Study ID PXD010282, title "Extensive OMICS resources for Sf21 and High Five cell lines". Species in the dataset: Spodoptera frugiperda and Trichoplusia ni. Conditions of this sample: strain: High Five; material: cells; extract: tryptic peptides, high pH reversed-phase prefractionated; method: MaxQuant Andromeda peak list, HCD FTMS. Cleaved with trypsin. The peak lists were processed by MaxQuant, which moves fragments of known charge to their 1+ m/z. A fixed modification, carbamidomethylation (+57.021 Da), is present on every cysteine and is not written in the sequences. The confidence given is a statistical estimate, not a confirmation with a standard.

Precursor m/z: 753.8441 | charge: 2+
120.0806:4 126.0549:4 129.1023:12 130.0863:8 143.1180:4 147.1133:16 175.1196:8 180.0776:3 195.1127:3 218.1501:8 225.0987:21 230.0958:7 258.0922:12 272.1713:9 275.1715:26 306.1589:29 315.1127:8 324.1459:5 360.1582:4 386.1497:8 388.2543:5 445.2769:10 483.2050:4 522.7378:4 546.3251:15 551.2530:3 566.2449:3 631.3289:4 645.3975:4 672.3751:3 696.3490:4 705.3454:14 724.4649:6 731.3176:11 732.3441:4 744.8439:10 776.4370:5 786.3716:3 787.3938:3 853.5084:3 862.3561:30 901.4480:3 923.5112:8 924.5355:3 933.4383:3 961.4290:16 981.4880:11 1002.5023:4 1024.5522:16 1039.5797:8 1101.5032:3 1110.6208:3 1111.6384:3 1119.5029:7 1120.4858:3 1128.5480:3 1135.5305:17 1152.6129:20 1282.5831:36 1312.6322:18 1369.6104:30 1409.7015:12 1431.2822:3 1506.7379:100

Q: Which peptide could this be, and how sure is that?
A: HSFGGFENPLDMR (0.99)

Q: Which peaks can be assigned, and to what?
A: 120.08 = imm(F), 175.12 = y1, 225.10 = b2, 306.16 = y2, 360.16 = int(LDM), 631.33 = y5, 744.84 = parent-H2O²⁺, 1135.53 = y10, 1282.58 = y11, 1369.61 = y12

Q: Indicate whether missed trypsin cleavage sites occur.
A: None present.

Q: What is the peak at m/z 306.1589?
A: Peak m/z 306.1589 -> y2: the last 2 residues (MR), charge 1+.

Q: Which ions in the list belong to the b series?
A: b2.